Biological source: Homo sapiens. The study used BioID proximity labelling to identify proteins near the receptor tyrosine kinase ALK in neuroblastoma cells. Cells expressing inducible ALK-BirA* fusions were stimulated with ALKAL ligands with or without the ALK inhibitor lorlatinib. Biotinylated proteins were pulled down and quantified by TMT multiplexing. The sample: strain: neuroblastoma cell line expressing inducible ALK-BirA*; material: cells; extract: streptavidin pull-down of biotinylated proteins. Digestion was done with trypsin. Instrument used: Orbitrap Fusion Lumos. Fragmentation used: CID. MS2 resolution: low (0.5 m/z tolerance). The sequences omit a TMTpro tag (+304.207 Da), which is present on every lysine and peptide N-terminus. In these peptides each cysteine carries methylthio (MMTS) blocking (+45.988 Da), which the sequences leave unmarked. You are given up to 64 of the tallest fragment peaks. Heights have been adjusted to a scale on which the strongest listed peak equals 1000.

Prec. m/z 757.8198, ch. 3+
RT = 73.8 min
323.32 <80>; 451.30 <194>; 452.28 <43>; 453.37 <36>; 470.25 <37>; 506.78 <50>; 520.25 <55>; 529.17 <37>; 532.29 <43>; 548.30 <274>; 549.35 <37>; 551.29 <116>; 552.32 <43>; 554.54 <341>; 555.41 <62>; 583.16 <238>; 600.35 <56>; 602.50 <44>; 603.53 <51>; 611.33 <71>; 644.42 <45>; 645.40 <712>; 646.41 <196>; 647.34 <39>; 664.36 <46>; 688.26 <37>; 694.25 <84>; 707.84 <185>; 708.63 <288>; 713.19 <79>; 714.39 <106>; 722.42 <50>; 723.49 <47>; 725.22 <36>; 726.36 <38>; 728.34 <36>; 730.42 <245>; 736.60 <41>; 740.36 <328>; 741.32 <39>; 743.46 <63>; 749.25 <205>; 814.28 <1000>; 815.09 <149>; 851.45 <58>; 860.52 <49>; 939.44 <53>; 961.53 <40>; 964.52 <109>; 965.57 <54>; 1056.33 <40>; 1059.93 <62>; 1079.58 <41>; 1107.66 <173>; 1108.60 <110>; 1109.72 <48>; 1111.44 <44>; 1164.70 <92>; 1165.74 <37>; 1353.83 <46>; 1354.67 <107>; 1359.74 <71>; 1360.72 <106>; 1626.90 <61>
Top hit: MKAPAPPLVLPPK, probability 0.99
Elemental formula: C89[13C]21H186N18[15N]6O23S | Calculated mass: 2270.4370 Da | Precursor error: +0.2 ppm | Matched intensity: 58% | Cleavages seen: 6 of 12 | From protein: Transcription initiation factor TFIID subunit 3 (TAF3, Q5VWG9) | Location: 647-659 | Species: Homo sapiens
Marked peaks: 323.32 y3++, 451.30 y1, 452.28 y1 isotope, 470.25 b3++, 548.30 y2, 549.35 y2 isotope, 554.54 b5++, 583.16 y8++, 645.40 y3, 646.41 y3 isotope, 707.84 b8++, 740.36 y4-H2O, 741.32 y4-H2O isotope, 814.28 b10++, 851.45 b2-NH3, 939.44 b3, 1107.66 b5, 1108.60 b5 isotope, 1164.70 y8, 1165.74 y8 isotope, 1626.90 b10